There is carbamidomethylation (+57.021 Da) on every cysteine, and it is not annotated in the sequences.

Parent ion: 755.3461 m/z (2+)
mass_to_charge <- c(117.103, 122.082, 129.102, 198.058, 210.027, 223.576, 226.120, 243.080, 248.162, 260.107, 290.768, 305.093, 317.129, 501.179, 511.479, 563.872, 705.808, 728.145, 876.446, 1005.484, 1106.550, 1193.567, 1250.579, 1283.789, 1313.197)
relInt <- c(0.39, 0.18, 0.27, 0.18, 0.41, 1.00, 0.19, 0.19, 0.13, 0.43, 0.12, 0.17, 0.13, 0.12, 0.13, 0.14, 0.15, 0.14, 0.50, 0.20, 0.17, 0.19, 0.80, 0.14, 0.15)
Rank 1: VCGSTEGENAEKTK [near certain]
Monoisotopic mass: 1508.6777 Da
Precursor error: -0.0 ppm
Explained intensity: 47%
Bonds covered: 7 of 13
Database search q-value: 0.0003
Source protein: Protein SCP160 (SCP160, P06105)
Position in protein: 1066-1079
Organism: Saccharomyces cerevisiae
Order not fixed by the main ion series: G7-K12, T13-K14
Fragment ions: 129.102 (y1-18); 248.162 (y2); 260.107 (b2); 305.093 (int(CGS)); 317.129 (b3); 705.808 (y13^2); 876.446 (y8); 1005.484 (y9); 1106.550 (y10); 1193.567 (y11); 1250.579 (y12)

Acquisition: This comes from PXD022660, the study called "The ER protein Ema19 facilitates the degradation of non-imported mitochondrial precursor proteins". The study covers Chlamydomonas reinhardtii and Saccharomyces cerevisiae. Sample details: material: cell lysate; medium: full medium with 2% glucose; extract: GFP-Trap co-immunoprecipitation, on-bead tryptic digest. Digestion of the proteins employed trypsin. Spectra were acquired on Q Exactive HF. Multiply charged fragments may be listed at their singly charged m/z, since the data were charge-deconvoluted.